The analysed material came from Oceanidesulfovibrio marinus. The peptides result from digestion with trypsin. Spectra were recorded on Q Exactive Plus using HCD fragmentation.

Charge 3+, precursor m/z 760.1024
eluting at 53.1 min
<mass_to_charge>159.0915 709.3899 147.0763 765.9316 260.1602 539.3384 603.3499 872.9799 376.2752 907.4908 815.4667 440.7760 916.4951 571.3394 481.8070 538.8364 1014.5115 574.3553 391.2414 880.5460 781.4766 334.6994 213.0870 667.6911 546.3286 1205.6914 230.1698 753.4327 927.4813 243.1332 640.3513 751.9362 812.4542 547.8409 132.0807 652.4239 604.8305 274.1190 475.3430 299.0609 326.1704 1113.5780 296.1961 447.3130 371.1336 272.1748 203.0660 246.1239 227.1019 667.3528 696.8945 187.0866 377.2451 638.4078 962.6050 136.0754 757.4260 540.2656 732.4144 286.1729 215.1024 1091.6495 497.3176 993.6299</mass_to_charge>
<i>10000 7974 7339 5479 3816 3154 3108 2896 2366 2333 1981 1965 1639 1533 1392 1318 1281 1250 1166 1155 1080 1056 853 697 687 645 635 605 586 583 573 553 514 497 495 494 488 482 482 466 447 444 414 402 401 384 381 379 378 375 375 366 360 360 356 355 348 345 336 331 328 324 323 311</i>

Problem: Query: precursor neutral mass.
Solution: Neutral mass = 3 × (m/z − 1.00728) = 2277.285 Da.

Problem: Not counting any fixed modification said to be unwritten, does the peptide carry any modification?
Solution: Yep: a TMT 6/10/11-plex tag on the N-terminus, carbamidomethylation on C13 and a TMT 6/10/11-plex tag on K16.

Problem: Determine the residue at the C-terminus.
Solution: Lysine, K.

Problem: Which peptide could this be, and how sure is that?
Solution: (+229.16)-NVQPLVLTAVSDC(+57.02)IYK(+229.16) - firm

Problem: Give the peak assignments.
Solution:
539.3384 → y2
376.2752 → y1
571.3394 → b3
1014.5115 → y6
880.5460 → b6
781.4766 → b5
230.1698 → cleaved tag
927.4813 → y5
812.4542 → y4
652.4239 → y3
1113.5780 → y7
136.0754 → imm Y
993.6299 → b7

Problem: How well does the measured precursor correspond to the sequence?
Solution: Calculated m/z 760.1009 implies an error of +2.0 ppm.